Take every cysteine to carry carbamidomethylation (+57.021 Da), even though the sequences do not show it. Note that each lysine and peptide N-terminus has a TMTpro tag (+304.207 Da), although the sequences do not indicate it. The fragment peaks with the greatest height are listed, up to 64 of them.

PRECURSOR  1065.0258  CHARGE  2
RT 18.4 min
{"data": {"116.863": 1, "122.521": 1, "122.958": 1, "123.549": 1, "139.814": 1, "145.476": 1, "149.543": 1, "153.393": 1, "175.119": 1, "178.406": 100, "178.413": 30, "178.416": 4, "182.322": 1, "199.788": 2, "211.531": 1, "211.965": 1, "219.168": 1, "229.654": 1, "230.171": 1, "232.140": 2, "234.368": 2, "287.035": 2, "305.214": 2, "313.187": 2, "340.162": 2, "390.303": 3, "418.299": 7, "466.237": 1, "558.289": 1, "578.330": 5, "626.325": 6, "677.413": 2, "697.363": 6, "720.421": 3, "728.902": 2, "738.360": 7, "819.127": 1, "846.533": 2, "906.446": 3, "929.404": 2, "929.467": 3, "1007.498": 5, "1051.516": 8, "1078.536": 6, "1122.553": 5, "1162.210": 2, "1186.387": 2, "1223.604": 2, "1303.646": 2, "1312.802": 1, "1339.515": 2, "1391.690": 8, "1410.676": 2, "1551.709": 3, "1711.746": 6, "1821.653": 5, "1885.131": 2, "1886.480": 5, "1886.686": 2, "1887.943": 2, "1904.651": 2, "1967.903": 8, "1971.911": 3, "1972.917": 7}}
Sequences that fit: {"LCCPATAPQEAPAPEGR": "high, 99%"}
Modifications: only the fixed ones
Calculated monoisotopic mass: 2128.0366 Da
Error: +0.2 ppm
Explained intensity: 28%
Protein: Zinc finger protein 428 (ZNF428, Q96B54)
Position in protein: 113-129
Residues whose order the peaks leave open: P4-A5, P8-Q9, P12-E15
Interpreted peaks: 175.119 -> y1, 232.140 -> y2, 305.214 -> whole tag, 390.303 -> a1, 418.299 -> b1, 578.330 -> b2, 626.325 -> y6, 697.363 -> y7, 738.360 -> b3, 906.446 -> b5, 1007.498 -> b6, 1051.516 -> y10, 1078.536 -> b7, 1122.553 -> y11, 1223.604 -> y12, 1303.646 -> b9, 1391.690 -> y14, 1551.709 -> y15, 1711.746 -> y16

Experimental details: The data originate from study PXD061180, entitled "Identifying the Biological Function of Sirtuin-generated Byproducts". Derived from Homo sapiens. Experimental condition: strain: HCT116; material: cell lysate; extract: soluble fraction after 48-58 °C heat gradient; multiplexed treatments: water control, O-acetyl-ADP-ribose, ADP-ribose, nicotinamide, NAD, AMP (1 mM each). The peptides come from proteins digested with trypsin. Instrument = Orbitrap Fusion Lumos; fragmentation = HCD.